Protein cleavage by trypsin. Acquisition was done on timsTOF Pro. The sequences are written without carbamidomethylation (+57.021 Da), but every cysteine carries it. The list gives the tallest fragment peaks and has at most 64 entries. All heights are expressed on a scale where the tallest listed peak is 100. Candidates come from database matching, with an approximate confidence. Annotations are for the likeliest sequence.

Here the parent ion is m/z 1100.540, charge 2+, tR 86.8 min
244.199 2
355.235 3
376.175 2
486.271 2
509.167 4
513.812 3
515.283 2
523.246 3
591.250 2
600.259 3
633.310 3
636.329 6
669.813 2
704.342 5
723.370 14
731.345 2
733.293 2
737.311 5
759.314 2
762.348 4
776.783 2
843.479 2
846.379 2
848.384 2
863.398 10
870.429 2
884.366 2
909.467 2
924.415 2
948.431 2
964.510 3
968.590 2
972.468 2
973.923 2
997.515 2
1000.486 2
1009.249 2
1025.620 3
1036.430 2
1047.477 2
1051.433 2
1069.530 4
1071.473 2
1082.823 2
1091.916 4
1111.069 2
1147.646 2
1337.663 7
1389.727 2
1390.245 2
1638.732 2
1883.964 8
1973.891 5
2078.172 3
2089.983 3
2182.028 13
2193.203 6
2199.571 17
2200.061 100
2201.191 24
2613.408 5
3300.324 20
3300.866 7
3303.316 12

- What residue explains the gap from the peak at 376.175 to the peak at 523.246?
  Spacing 147.071 -> phenylalanine (F), residue mass 147.068.

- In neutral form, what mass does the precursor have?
  By the relation M = (m/z − 1.00728) × 2, M is 2199.065 Da.

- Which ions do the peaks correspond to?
  355.235 (b3), 376.175 (y3), 486.271 (b4), 523.246 (y4), 633.310 (b5), 636.329 (y5), 723.370 (y6), 762.348 (b6), 846.379 (b7-17), 863.398 (b7), 909.467 (y8), 1047.477 (b9), 1337.663 (y12), 1973.891 (y17), 2200.061 (precursor)

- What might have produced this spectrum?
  {"LLQMM(ox)ETPSPFSVSLFNDK": "high"}

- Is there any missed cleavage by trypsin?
  Missed sites: 0.

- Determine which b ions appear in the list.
  b3, b4, b5, b6, b7 and b9.

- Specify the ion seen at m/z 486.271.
  m/z 486.271 is b4: the first 4 residues (LLQM), charge 1+.

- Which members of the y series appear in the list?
  y3, y4, y5, y6, y8, y12 and y17.